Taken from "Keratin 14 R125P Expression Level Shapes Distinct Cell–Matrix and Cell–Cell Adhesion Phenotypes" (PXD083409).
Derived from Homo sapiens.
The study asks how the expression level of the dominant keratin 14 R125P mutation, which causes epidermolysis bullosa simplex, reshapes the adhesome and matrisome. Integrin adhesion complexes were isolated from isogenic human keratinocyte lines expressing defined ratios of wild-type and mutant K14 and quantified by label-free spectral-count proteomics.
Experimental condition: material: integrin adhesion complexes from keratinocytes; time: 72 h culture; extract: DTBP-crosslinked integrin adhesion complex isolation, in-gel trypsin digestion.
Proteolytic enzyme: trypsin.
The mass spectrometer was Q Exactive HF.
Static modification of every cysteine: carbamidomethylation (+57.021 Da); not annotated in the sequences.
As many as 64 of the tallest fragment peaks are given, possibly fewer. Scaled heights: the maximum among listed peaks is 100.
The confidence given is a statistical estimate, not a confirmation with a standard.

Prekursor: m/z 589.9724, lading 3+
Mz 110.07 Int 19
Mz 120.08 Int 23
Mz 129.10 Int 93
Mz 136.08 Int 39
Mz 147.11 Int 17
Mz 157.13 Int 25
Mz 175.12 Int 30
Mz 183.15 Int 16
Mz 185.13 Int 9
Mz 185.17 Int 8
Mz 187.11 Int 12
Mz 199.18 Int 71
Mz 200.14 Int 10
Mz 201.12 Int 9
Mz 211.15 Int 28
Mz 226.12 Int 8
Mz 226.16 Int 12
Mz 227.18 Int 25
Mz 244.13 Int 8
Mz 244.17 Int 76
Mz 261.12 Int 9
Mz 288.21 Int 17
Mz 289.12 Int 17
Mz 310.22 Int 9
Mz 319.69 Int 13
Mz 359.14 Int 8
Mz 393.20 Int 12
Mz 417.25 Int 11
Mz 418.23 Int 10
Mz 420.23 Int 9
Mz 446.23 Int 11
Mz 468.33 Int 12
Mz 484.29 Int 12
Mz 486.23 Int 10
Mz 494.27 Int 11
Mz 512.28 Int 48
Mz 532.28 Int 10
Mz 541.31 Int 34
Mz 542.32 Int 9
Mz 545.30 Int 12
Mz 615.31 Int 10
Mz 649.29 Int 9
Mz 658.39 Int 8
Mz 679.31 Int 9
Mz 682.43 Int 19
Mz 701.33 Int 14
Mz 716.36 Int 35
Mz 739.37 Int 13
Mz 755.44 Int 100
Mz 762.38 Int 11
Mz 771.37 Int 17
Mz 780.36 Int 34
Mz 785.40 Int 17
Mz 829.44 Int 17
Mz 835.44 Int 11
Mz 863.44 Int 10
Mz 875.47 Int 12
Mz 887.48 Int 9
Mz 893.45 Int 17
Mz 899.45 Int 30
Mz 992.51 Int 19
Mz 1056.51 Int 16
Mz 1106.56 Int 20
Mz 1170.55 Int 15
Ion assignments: 175.12 -> y1 +R, 288.21 -> y2 +L, 417.25 -> y3 +E, 532.28 -> y4 +D, 679.31 -> y5 +M(+15.99), 780.36 -> y6 +T, 893.45 -> y7 +I, 1056.51 -> y8 +Y, 1170.55 -> y9 +N, 771.37 -> y13^2, 227.18 -> b2 +IL, 875.47 -> b8, 545.30 -> b10^2 +IT, 615.31 -> y5-CH4SO, 716.36 -> y6-CH4SO, 829.44 -> y7-CH4SO, 992.51 -> y8-CH4SO, 1106.56 -> y9-CH4SO, 739.37 -> y13-CH4SO^2, 199.18 -> a2, 136.08 -> Y immonium
Likeliest peptide: ILAGDKNYITM(+15.99)DELR (0.99)
PTMs: oxidation on M11
Elemental formula: C76H126N20O26S
Intensity explained: 35%
Bonds covered: 10 of 14
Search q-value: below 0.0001
Neutral mass: 1766.895 Da